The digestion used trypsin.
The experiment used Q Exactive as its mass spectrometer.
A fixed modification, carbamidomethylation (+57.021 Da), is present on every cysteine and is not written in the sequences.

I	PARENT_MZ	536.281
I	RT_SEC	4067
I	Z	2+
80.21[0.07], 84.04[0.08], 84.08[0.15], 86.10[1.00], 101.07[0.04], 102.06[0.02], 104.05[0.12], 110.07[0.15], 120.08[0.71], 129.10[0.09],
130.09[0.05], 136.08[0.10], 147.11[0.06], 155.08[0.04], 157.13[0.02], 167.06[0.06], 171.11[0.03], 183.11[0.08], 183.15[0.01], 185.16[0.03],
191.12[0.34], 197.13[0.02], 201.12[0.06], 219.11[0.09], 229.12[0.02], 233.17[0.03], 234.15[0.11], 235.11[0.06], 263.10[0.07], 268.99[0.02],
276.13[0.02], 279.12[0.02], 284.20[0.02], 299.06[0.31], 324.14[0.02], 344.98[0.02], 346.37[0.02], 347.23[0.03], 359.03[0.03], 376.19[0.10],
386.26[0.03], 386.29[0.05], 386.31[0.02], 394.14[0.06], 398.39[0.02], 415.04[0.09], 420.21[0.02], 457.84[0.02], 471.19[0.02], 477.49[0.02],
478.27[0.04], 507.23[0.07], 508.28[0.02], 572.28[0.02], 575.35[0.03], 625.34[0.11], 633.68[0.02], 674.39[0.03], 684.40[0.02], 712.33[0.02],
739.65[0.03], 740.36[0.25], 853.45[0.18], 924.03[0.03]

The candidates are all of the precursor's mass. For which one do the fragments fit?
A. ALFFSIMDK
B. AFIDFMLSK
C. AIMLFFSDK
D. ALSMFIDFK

AFIDFMLSK, option B.

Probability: 99%
Interpreted peaks: 86.10 is immonium L/I | 120.08 is immonium F | 191.12 is a2 | 740.36 is y6 | 853.45 is y7 | 84.08 is immonium K-NH3 | 104.05 is immonium M | 234.15 is y2 | 625.34 is y5 | 376.19 is FID internal | 219.11 is b2 | 129.10 is y1-H2O | 183.11 is LS-H2O internal | 263.10 is DF internal | 507.23 is IDFM internal | 394.14 is DFM internal | 201.12 is LS internal | 235.11 is DF-CO internal | 147.11 is y1 | 130.09 is y1-NH3 | 478.27 is y4 | 347.23 is y3 | 229.12 is ID internal | 279.12 is FM internal